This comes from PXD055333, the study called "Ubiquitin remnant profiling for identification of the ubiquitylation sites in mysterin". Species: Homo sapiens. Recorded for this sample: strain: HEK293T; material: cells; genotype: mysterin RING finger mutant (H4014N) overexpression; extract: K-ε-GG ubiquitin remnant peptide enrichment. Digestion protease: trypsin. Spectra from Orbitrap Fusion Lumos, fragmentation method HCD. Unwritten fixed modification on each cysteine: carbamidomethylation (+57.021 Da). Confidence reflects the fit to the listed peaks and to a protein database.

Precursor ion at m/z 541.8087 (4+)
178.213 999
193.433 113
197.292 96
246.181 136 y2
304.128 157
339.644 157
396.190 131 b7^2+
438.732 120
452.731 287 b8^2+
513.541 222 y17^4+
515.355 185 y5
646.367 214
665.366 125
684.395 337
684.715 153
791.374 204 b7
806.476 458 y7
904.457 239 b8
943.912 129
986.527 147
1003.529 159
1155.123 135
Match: IPEDQHALLVK(gg)YQGLVVK
P(correct): 0.90
Could also be: none found
Modifications: a diglycine remnant of ubiquitin on K11
Chemical formula: C99H162N26O28
Calculated monoisotopic mass: 2163.2052 Da
Mass error: +0.2 ppm
Intensity explained: 38%
Bond coverage: 6 of 17
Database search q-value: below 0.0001
Protein match: E3 UFM1-protein ligase 1 (UFL1, O94874)
Organism: Homo sapiens